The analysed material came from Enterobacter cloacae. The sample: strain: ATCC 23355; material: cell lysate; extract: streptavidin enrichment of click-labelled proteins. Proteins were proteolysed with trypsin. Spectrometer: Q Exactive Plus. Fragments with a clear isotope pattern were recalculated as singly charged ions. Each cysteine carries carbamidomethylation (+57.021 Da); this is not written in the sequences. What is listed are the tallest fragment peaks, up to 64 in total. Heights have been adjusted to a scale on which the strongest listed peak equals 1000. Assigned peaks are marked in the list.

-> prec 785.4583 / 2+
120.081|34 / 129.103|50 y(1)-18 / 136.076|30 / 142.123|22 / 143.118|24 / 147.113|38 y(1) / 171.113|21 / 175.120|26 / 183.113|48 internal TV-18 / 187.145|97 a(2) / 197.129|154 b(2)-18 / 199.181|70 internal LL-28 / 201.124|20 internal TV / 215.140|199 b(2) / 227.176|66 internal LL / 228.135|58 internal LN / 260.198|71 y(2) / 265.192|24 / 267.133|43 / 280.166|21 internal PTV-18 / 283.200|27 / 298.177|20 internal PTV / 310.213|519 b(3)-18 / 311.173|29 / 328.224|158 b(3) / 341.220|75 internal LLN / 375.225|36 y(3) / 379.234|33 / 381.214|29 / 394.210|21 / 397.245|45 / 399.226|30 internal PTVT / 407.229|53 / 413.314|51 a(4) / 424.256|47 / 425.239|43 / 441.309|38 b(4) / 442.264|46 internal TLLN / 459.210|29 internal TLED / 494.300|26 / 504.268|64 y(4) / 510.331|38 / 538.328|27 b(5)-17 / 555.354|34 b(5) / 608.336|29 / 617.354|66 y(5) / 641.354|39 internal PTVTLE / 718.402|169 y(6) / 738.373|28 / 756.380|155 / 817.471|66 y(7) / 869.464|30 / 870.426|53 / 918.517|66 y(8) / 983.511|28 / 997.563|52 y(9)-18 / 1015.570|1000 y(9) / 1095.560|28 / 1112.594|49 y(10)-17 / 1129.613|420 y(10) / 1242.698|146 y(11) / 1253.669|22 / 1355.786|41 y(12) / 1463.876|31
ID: LTLLNPTVTLEDIK
Conf.: 99%
Alternative assignments: none found
Modifications: none
Precursor error: -0.3 ppm
Share of listed intensity explained: 80%
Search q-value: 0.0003
Stretches of unproven order: L1-T2